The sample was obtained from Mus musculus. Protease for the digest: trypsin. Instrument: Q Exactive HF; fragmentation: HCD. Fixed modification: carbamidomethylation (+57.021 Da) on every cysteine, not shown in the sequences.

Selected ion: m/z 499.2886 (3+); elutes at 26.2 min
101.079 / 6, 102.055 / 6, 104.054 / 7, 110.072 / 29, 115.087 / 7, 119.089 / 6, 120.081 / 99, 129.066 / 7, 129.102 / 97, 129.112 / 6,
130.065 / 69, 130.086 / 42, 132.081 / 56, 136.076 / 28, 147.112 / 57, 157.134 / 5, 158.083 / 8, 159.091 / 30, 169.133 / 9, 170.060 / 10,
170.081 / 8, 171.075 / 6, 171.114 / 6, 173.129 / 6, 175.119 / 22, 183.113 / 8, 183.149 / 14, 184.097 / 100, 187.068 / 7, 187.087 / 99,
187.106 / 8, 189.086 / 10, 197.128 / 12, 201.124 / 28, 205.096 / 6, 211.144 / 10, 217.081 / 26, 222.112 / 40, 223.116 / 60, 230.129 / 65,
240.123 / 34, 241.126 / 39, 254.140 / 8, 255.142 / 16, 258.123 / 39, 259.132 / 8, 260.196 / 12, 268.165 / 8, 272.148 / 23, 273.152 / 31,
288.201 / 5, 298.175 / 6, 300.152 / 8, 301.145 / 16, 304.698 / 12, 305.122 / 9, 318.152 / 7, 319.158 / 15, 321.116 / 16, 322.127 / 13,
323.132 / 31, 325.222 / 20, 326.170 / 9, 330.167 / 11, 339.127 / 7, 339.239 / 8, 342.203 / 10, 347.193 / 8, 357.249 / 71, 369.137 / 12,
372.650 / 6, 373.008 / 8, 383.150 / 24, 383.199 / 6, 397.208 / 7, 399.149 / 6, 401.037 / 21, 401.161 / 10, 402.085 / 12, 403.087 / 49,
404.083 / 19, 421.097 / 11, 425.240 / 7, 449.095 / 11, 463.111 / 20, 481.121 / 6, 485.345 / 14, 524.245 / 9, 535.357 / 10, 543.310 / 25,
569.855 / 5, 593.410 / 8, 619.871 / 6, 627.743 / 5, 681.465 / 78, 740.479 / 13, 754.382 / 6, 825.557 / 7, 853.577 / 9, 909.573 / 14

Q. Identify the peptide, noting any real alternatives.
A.
1. AWTDIK(succ)PVKPIK [firm]

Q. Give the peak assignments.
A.
y1-H2O	129.102
y6	681.465
y3	357.249
a2	230.129
y1	147.112
y1-NH3	130.086
b2	258.123
W immonium	159.091
int(PVK)	325.222
y7	909.573
y4	485.345
y2	260.196
int(TDI)	330.167
int(PVKPI)	535.357
y3-H2O	339.239
int(K(succ)PV)	425.240
y10^2	619.871

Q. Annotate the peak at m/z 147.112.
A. The peak at m/z 147.112 comes from y1, that is, the last residue (K), charge 1+.

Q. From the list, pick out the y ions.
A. y1, y2, y3, y4, y6, y7 and y10.

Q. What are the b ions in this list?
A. b2.

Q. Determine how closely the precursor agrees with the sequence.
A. Error -0.4 ppm vs. calculated m/z 499.2888.